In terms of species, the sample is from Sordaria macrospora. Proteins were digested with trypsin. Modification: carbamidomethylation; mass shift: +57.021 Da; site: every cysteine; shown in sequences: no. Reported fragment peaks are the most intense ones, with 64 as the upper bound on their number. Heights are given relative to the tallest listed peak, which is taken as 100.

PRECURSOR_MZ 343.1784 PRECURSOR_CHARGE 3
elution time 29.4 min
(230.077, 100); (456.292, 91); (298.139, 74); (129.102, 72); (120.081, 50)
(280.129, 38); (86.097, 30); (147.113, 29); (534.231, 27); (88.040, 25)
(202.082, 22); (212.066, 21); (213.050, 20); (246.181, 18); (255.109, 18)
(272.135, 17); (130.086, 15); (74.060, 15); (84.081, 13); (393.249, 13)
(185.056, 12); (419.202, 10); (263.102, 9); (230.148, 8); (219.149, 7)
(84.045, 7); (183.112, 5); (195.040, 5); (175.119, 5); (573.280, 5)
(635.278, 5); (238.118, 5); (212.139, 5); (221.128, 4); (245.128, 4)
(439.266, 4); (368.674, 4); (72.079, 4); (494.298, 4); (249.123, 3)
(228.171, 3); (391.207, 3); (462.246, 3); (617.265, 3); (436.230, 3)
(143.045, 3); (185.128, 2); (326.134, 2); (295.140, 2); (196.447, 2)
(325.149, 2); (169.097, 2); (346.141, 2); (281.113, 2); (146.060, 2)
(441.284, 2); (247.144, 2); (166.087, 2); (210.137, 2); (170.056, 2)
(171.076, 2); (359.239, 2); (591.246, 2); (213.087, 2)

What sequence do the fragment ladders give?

The 3+ precursor ion, m/z 343.1784, has neutral mass 1026.513 Da.

y series, read from the C-terminus, starting from water plus a proton (19.018):
y1 147.113: +128.095 = K
y2 246.181: +99.068 = V
y3 393.249: +147.068 = F
y4 494.298: +101.049 = T
From the last y ion to the whole peptide (MH+): 533.22 = an open gap

Series: b; read from: N-terminus; start: a proton (1.007):
b2 272.135: +271.128 = a gap (could be D + R, in either order)
b3 419.202: +147.067 = F
b4 534.231: +115.029 = D
b5 635.278: +101.047 = T
Remaining mass between the last b ion and MH+ - H2O: 374.23 = an open gap

Reading, N- to C-terminus: <271.128>FDTFVK (unresolved stretches are given as masses).

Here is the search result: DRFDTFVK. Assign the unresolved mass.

- DR: calculated 271.128, observed 271.128
Its calculated mass is 1026.513 Da, and the precursor gives 1026.513.

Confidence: 0.99
Annotation: y1 = 147.113; y1^2+ = 74.060; y2 = 246.181; y3 = 393.249; y4 = 494.298; b2 = 272.135; b3 = 419.202; b4 = 534.231; b5 = 635.278; y1-18 = 129.102; y1-17 = 130.086; y2-18 = 228.171; b2-17 = 255.109; b5-18 = 617.265; a1 = 88.040; a3 = 391.207; imm V = 72.079; imm K-17 = 84.081; imm F = 120.081